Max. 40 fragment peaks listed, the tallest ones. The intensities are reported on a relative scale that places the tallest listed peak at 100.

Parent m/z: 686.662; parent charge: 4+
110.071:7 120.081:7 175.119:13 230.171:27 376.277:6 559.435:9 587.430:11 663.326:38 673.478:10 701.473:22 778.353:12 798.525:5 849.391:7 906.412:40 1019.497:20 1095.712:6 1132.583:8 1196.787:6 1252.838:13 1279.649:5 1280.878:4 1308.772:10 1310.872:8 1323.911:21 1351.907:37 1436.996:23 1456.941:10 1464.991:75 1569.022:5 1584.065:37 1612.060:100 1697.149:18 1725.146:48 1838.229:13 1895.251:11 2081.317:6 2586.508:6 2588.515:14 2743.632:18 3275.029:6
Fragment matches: 175.119: y1 +R | 663.326: y6 | 778.353: y7 +D | 849.391: y8 +A | 906.412: y9 +G | 1019.497: y10 +L | 1132.583: y11 +L | 1279.649: y12 +F | 587.430: b1 +(+229.16)-K(+229.16) | 701.473: b2 +N | 798.525: b3 +P | 1252.838: b5 +PK(+229.16) | 1351.907: b6 +V | 1464.991: b7 +L | 1612.060: b8 +F | 1725.146: b9 +L | 1838.229: b10 +L | 1895.251: b11 +G | 2081.317: b13 +AD | 559.435: a1 | 673.478: a2 | 1323.911: a6 | 1436.996: a7 | 1584.065: a8 | 1697.149: a9 | 2743.632: parent | 120.081: F immonium | 230.171: tag ion
Best hit: (+229.16)-K(+229.16)NPPK(+229.16)VLFLLGADGGC(+57.02)ITR (almost certain, 99%)
Chemical formula: C116[13C]12H214N29[15N]3O31S; Calculated monoisotopic mass: 2742.6187 Da; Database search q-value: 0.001; Organism: Homo sapiens; Observed mass: 2742.619 Da; Stretches of unproven order: P4-K5, G14-T18

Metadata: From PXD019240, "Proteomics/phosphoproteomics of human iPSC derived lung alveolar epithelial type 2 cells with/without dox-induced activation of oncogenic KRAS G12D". Species: Homo sapiens. Experimental condition: strain: iPSC line with NKX2-1 GFP and SFTPC tdTomato reporters; material: iPSC-derived alveolar epithelial type 2 cells; genotype: doxycycline-inducible KRAS G12D in AAVS1; extract: whole proteome; tmt mix: doxycycline vs vehicle. Proteins were cut into peptides with trypsin. Instrument for these spectra: Q Exactive HF-X. Fragment m/z values are singly charged equivalents where a charge could be assigned, and as recorded otherwise.